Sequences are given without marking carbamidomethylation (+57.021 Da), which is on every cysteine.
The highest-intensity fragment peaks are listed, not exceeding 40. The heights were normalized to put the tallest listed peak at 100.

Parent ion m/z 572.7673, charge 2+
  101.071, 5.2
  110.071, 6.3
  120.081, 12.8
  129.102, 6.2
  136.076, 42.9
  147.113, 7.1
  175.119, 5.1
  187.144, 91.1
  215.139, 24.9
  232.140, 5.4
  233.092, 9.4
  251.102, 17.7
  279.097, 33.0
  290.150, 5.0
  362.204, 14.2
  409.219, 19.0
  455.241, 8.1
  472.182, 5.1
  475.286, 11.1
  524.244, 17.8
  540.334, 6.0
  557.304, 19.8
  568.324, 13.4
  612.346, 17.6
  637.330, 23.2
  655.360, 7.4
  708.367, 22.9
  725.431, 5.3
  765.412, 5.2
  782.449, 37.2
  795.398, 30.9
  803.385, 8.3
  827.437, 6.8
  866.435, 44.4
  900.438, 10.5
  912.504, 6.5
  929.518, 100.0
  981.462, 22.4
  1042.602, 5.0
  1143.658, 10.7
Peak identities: imm F = 120.081 | imm Y = 136.076 | y1 = 175.119 | a2 = 251.102 | b2 = 279.097 | y3 = 409.219 | y4 = 524.244 | y5 = 637.330 | y6 = 708.367 | y7 = 795.398 | y8 = 866.435 | y9 = 981.462
Suggested sequence: YDASAIDFSR, very high
Mods: none; Calculated monoisotopic mass: 1143.5197 Da; Backbone bonds with an ion: 8 of 9; Observed mass: 1143.520 Da; Order not shown by the fragments: F8-S9

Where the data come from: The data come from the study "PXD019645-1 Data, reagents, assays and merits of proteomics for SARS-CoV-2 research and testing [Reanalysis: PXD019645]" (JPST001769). The enzyme used for digestion was trypsin. For these measurements the instrument was Orbitrap Fusion Lumos.